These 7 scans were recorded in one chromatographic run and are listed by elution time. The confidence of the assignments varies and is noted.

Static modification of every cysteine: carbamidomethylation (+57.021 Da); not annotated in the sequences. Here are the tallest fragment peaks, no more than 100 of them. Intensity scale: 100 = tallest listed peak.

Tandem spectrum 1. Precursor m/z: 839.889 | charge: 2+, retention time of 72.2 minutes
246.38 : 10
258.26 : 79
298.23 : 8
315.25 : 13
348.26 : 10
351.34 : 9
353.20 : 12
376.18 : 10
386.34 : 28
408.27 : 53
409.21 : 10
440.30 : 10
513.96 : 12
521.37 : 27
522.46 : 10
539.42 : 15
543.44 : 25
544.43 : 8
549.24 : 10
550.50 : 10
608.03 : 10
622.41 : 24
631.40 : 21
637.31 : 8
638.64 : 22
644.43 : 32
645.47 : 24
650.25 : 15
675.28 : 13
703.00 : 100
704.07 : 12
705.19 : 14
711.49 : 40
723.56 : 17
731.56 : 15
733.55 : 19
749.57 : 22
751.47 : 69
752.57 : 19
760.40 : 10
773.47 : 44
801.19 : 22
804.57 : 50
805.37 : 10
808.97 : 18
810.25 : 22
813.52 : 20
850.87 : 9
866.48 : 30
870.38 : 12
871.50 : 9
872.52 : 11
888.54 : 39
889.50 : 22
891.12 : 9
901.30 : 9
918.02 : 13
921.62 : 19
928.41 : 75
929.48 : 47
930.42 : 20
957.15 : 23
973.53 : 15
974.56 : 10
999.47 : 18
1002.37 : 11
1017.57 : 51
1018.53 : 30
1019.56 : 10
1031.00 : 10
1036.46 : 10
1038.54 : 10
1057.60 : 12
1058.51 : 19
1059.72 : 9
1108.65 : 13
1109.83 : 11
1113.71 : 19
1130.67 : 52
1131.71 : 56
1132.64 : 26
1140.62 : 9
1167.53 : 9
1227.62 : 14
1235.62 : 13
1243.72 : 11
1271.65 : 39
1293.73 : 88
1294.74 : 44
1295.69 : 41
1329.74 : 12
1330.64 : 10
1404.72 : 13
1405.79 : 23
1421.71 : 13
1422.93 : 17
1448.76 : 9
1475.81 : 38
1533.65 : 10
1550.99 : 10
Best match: AWQYLEDETLGFGK with a sodium ion in place of a proton (+21.982 Da); the site is not settled
Confidence: 90%
Precursor neutral mass: 1677.763 Da
Interpreted peaks: 351.34 -> y3 +FGK, 408.27 -> y4 +G, 521.37 -> y5 +L, 622.41 -> y6 +T, 751.47 -> y7 +E, 866.48 -> y8 +D, 1017.57 -> y9 +E(na), 1130.67 -> y10 +L, 1293.73 -> y11 +Y, 1421.71 -> y12 +Q, 711.49 -> y12++, 804.57 -> y13++ +W, 258.26 -> b2 +AW, 386.34 -> b3 +Q, 549.24 -> b4 +Y, 813.52 -> b6 +LE(na), 928.41 -> b7 +D, 1057.60 -> b8 +E, 1271.65 -> b10 +TL, 1475.81 -> b12 +GF, 1404.72 -> y12-NH3, 644.43 -> b5-H2O, 1140.62 -> b9-H2O, 409.21 -> y4 M+1, 522.46 -> y5 M+1, 752.57 -> y7 M+1, 929.48 -> b7 M+1, 1018.53 -> y9 M+1, 1294.74 -> y11 M+1

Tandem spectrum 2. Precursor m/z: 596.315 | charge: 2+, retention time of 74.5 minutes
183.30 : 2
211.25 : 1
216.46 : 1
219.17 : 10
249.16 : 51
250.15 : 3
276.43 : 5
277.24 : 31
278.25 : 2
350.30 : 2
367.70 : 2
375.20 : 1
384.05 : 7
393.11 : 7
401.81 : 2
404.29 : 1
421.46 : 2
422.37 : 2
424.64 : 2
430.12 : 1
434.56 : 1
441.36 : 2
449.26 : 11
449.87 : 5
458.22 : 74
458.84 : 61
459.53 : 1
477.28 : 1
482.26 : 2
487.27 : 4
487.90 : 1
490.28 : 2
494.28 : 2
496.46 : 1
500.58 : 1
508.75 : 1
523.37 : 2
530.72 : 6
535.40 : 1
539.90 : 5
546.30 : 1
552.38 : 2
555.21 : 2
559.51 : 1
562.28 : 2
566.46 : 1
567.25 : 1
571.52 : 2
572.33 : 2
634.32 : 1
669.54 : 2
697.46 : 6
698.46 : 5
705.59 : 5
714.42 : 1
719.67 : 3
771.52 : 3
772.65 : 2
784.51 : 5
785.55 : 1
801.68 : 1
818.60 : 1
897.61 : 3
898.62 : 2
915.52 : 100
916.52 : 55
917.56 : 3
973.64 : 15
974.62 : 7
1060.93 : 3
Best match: IYPLFHAMSL
Confidence: 99%
Mods: none
Bond coverage: 6 of 9
Precursor neutral mass: 1190.615 Da
Interpreted peaks: 219.17 -> y2 +SL, 350.30 -> y3 +M, 421.46 -> y4 +A, 705.59 -> y6 +FH, 915.52 -> y8 +PL, 458.22 -> y8++, 539.90 -> y9++ +Y, 277.24 -> b2 +IY, 771.52 -> b6, 973.64 -> b8 +AM, 897.61 -> y8-H2O, 449.26 -> y8-H2O++, 249.16 -> a2, 772.65 -> b6 M+1, 916.52 -> y8 M+1, 974.62 -> b8 M+1

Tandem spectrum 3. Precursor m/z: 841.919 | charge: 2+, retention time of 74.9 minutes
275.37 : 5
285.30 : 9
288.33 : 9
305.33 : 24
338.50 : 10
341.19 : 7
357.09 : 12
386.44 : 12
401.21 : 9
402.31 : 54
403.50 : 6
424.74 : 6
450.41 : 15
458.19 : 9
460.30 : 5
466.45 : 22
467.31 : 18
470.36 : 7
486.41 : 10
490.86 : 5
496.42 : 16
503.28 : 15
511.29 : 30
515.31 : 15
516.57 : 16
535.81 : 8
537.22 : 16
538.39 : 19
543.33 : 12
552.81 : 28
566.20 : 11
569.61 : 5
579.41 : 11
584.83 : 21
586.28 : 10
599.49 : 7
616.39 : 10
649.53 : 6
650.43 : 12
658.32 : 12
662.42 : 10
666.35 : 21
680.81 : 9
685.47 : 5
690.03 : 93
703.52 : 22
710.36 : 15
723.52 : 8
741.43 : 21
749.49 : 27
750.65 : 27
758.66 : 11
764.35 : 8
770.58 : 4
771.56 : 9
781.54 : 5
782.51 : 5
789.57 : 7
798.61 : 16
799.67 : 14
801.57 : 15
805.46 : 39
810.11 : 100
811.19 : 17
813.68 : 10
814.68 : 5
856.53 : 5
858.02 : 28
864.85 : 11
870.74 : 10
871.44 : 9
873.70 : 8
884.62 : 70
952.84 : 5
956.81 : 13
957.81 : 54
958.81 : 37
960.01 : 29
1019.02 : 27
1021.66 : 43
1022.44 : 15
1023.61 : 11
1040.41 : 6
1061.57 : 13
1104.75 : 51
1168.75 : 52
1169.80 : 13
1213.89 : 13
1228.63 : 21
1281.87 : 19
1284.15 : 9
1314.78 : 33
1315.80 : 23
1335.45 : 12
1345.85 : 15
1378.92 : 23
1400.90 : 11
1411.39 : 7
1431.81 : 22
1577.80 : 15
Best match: (fo)-IYPLFHAM(ox)SLQYR
Confidence: 90%
Mods: formylation on the N-terminus and oxidation on M8
Bond coverage: 9 of 12
Precursor neutral mass: 1681.823 Da
Interpreted peaks: 338.50 -> y2 +YR, 466.45 -> y3 +Q, 579.41 -> y4 +L, 813.68 -> y6 +M(ox)S, 884.62 -> y7 +A, 1021.66 -> y8 +H, 1168.75 -> y9 +F, 1281.87 -> y10 +L, 1378.92 -> y11 +P, 690.03 -> y11++, 305.33 -> b2 +(fo)-IY, 402.31 -> b3 +P, 515.31 -> b4 +L, 662.42 -> b5 +F, 870.74 -> b7 +HA, 1104.75 -> b9 +M(ox)S, 1345.85 -> b11 +LQ, 649.53 -> y5-NH3, 781.54 -> b6-H2O, 771.56 -> y12++ or a6, 403.50 -> b3 M+1, 814.68 -> y6 M+1, 1169.80 -> y9 M+1

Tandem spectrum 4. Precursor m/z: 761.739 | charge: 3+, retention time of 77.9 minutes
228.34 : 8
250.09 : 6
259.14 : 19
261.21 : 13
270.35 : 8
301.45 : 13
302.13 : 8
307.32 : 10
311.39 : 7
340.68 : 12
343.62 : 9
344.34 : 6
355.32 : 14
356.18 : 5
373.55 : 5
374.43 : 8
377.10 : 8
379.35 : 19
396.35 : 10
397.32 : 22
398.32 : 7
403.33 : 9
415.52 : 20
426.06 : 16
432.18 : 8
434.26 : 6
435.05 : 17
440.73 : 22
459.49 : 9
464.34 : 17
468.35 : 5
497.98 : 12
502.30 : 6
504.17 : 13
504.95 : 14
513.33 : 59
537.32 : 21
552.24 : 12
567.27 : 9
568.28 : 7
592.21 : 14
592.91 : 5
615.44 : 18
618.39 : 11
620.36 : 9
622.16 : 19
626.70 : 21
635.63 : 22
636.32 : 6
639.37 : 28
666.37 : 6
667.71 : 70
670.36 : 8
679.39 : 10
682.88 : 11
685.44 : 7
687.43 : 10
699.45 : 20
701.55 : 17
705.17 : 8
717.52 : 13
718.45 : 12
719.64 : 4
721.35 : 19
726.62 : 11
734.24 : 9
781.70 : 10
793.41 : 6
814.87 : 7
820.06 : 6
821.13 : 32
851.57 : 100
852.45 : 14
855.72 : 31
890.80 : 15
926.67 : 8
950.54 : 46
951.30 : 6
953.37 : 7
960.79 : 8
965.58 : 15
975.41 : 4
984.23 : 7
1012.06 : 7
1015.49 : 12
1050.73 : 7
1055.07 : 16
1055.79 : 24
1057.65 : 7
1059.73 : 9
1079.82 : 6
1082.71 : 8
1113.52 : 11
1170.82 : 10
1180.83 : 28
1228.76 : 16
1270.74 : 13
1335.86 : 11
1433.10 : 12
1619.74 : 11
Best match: FLLIKPTPFLYVVCCQER
Confidence: 99%
Mods: only the fixed ones
Bond coverage: 11 of 17
Precursor neutral mass: 2282.195 Da
Interpreted peaks: 432.18 -> y3 +QER, 592.21 -> y4 +C, 851.57 -> y6 +VC, 950.54 -> y7 +V, 1113.52 -> y8 +Y, 687.43 -> y10++ +FL, 1012.06 -> y16++, 261.21 -> b2 +FL, 374.43 -> b3 +L, 615.44 -> b5 +IK, 1057.65 -> b9, 1170.82 -> b10 +L, 667.71 -> b11++ +Y, 1433.10 -> b12 +V, 926.67 -> b15++ +VCC, 1055.07 -> b17++ +QE, 852.45 -> y6 M+1

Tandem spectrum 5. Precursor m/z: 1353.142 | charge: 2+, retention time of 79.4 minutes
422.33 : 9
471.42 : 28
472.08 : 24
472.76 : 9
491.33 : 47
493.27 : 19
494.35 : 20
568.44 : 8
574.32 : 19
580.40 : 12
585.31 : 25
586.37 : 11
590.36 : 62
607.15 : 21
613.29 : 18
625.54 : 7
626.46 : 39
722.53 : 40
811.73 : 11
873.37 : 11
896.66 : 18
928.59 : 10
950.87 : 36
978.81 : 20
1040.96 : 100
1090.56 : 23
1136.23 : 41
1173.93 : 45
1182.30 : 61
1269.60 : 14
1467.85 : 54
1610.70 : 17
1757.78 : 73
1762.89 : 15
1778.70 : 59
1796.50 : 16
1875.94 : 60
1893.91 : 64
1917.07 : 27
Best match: NLNPSVPN(deam)LCQMYCSDLLNPNLK
Confidence: 65%
Close rivals: NLNPSVPNLCQ(deam)MYCSDLLNPNLK, 5%
Precursor neutral mass: 2704.269 Da
Interpreted peaks under the best match: 471.42 -> y4, 585.31 -> y5 +N, 811.73 -> y7 +LL, 1173.93 -> y10 +CSD, 1467.85 -> y12 +MY, 1040.96 -> y17++, 1090.56 -> y18++ +V, 625.54 -> b6, 722.53 -> b7 +P, 950.87 -> b9 +N(deam)L, 568.44 -> y5-NH3, 422.33 -> b4-NH3, 1762.89 -> b15-NH3, 586.37 -> y5 M+1

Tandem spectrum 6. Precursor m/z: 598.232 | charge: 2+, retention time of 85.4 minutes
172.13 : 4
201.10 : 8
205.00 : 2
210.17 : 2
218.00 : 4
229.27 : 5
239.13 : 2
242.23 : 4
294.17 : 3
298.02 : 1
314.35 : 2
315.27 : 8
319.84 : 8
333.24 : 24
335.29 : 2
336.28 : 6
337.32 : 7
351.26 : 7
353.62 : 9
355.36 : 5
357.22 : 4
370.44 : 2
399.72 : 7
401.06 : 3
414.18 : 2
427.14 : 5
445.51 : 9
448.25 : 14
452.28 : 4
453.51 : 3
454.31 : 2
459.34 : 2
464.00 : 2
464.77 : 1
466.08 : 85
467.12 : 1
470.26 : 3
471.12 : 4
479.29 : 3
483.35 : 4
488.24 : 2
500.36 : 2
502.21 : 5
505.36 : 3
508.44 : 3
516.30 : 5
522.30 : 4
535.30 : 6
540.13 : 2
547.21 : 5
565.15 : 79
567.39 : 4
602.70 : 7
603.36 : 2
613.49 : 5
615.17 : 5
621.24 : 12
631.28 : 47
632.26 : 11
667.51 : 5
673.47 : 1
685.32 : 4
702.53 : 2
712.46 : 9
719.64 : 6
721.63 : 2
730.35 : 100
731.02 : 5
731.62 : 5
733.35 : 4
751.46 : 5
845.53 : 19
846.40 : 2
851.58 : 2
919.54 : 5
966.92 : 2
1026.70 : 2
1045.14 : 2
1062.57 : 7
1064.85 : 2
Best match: DLTDWVDGCD
Confidence: 99%
Mods: only the fixed ones
Bond coverage: 6 of 9
Precursor neutral mass: 1194.449 Da
Interpreted peaks: 294.17 -> y2 +CD, 351.26 -> y3 +G, 466.08 -> y4 +D, 565.15 -> y5 +V, 751.46 -> y6 +W, 229.27 -> b2 +DL, 445.51 -> b4 +TD, 631.28 -> b5 +W, 730.35 -> b6 +V, 845.53 -> b7 +D, 333.24 -> y3-H2O, 448.25 -> y4-H2O, 547.21 -> y5-H2O, 733.35 -> y6-H2O, 427.14 -> b4-H2O, 712.46 -> b6-H2O, 201.10 -> a2, 467.12 -> y4 M+1, 632.26 -> b5 M+1, 846.40 -> b7 M+1

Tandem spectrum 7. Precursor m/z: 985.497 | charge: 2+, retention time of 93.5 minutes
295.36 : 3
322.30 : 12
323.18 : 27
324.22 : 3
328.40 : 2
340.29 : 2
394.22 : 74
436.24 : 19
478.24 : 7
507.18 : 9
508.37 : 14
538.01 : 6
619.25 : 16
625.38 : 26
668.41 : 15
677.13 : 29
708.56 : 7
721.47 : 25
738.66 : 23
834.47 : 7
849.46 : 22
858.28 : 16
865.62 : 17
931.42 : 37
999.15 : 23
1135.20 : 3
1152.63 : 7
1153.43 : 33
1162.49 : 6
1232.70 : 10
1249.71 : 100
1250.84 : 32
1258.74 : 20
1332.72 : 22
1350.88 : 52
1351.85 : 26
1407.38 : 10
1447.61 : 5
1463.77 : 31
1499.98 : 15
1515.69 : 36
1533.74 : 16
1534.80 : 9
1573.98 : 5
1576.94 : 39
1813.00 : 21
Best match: (fo)-FFALLTPTWKAETTCR
Confidence: 85%
Mods: formylation on the N-terminus
Bond coverage: 8 of 15
Precursor neutral mass: 1968.979 Da
Interpreted peaks: 436.24 -> y3 +TCR, 865.62 -> y7, 1152.63 -> y9 +TW, 1249.71 -> y10 +P, 625.38 -> y10++, 1350.88 -> y11 +T, 1463.77 -> y12 +L, 1576.94 -> y13 +L, 323.18 -> b2 +(fo)-FF, 394.22 -> b3 +A, 507.18 -> b4 +L, 721.47 -> b6 +LT, 1232.70 -> y10-NH3, 1332.72 -> y11-H2O, 708.56 -> b12-H2O++, 295.36 -> a2, 1250.84 -> y10 M+1, 1351.85 -> y11 M+1

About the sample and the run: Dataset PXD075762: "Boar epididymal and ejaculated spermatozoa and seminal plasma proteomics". Organism: Sus scrofa domesticus. Experimental condition: strain: Pietrain; material: epididymal spermatozoa; health: mature fertile; fraction: gel band 18; extract: SDS extraction, SDS-PAGE in-gel tryptic digest. Protease: trypsin. Instrument used: LTQ Orbitrap Velos. Fragmentation used: CID. Fragments were measured at unit resolution, so match them within 0.5 m/z.